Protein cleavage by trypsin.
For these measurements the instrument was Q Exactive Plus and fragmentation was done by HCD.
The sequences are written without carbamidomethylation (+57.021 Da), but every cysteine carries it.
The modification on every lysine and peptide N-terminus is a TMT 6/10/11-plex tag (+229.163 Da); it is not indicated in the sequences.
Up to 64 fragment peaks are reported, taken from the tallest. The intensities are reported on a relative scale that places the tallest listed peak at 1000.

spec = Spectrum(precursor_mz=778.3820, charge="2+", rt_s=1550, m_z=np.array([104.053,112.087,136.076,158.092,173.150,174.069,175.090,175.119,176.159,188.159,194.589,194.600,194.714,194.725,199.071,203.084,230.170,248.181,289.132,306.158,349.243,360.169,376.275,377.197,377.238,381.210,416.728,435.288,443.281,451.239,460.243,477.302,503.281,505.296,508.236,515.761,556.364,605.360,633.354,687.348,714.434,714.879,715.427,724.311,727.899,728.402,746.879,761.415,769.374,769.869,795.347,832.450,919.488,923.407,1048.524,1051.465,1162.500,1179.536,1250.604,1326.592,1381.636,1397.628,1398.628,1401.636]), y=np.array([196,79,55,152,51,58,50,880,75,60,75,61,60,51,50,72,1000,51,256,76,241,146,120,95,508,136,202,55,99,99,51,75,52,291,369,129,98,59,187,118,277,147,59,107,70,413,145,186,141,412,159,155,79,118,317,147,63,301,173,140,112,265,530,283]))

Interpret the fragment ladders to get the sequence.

Precursor neutral mass is 1554.749 Da (m/z 778.3820, charge state 2+).

y ladder, read from the C-terminal end, beginning with water plus a proton (19.018):
y1 175.119: +156.101 = R
y2 306.158: +131.039 = M
y3 377.197: +71.039 = A
y4 508.236: +131.039 = M
y6 724.311: +216.075 = a gap consistent with D + T, or E + S
y7 795.347: +71.036 = A
y8 923.407: +128.060 = Q
y9 1051.465: +128.058 = Q
The gap from the last y ion to the whole peptide (MH+) is 504.29, which corresponds to a gap consistent with F + Q, after taking off the terminal +229.16

b ladder from the N-terminus, baseline proton = 1.007:
b1 377.238: +376.231 = F with the terminal +229.16
b2 505.296: +128.058 = Q
b3 633.354: +128.058 = Q
b4 761.415: +128.061 = Q
b5 832.450: +71.035 = A
b6 919.488: +87.038 = S
b7 1048.524: +129.036 = E
b9 1250.604: +202.080 = a gap consistent with A + M, or T + T
b10 1381.636: +131.032 = M
Whole peptide (MH+, less water) minus the last b ion: 156.11 = R

Match = FQQQASEMAMR, mass (calc.) = 1554.749 Da.

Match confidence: 99%
Labelled peaks:
y1+: 175.12
y2+: 306.16
y3+: 377.20
y4+: 508.24
y6+: 724.31
y7+: 795.35
y8+: 923.41
y9+: 1051.47
b1+: 377.24
b2+: 505.30
b3+: 633.35
b4+: 761.42
b5+: 832.45
b6+: 919.49
b7+: 1048.52
b9+: 1250.60
b10+: 1381.64
y1-NH3+: 158.09
y2-NH3+: 289.13
y3-NH3+: 360.17
y10-NH3+: 1162.50
a1+: 349.24
a2+: 477.30
a3+: 605.36
p-H2O++: 769.37
p-NH3++: 769.87
int MA-CO: 175.09
int MA: 203.08
M immonium: 104.05
R-NH3 immonium: 112.09
tag ion: 230.17